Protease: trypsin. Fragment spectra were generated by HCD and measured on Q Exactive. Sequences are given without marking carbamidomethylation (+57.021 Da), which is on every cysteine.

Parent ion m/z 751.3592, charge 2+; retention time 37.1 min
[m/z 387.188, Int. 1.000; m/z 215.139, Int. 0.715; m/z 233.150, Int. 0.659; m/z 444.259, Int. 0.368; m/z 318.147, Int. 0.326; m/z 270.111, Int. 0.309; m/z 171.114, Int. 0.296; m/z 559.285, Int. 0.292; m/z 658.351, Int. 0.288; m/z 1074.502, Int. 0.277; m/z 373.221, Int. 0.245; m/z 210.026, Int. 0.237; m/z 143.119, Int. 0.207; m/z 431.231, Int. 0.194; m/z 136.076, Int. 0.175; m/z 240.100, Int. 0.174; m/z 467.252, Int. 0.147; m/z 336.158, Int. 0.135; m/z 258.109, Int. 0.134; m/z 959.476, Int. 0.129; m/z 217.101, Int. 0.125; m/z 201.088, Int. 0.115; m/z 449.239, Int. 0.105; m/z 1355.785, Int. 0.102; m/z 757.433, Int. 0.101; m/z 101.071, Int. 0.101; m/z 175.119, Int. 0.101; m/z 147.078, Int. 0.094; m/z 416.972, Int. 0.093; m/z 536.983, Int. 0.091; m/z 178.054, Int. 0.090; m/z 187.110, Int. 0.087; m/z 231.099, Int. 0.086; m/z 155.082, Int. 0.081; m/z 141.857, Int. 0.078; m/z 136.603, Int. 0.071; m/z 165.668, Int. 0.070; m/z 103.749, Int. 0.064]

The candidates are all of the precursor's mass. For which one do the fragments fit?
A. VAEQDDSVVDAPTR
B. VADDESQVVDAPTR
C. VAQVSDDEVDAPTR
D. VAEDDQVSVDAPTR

The answer is VAEQDDSVVDAPTR, option A. Matching the b and y ions to the spectrum gives 9 for A, 7 for B, 6 for C and 6 for D.

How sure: near certain
Peak assignments:
y1: 175.119
y3: 373.221
y4: 444.259
y5: 559.285
y6: 658.351
y7: 757.433
y9: 959.476
y10: 1074.502
b2: 171.114
a2: 143.119
immonium Q: 101.071